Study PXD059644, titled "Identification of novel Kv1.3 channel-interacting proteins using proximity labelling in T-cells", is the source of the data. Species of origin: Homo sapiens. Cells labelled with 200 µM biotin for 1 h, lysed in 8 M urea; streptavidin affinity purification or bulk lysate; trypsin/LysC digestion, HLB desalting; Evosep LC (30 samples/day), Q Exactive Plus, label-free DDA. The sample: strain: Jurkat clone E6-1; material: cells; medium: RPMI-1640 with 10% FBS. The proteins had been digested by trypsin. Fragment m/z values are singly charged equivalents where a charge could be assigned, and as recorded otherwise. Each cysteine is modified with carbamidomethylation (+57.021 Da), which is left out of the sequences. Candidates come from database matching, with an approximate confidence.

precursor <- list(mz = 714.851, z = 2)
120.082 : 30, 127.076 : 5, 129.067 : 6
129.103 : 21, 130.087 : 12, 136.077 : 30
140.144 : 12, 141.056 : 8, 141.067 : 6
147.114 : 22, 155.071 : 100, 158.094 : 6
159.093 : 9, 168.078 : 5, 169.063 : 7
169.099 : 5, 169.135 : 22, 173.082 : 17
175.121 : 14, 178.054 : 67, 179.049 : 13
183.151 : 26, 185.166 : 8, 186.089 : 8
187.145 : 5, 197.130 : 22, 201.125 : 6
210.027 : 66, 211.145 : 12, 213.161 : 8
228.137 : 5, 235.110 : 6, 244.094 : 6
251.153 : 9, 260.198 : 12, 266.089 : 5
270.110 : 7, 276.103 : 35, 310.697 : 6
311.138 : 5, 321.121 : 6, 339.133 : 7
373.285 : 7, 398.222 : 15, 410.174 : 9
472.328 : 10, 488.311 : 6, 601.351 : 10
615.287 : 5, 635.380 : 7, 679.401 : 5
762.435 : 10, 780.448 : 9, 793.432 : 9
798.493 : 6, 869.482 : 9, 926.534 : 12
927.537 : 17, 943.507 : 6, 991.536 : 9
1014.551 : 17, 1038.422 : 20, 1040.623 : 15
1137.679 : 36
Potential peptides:
1. QGTSGESFFDLLK 99%
Modifications: none
Intensity explained: 19%
Bonds covered: 7 of 12
Protein: Signal-induced proliferation-associated 1-like protein 1 (SIPA1L1, O43166)
Position in protein: 215-227
Peak annotations: imm F (120.082), y1 (147.114), y1-H2O (129.103), b10-H2O (1038.422), y1-NH3 (130.087), y2 (260.198), y7 (869.482), b2 (186.089), b3-NH3 (270.110), y3 (373.285), b2-NH3 (169.063), y5 (635.380), a2 (158.094), y4 (488.311), b2-H2O (168.078)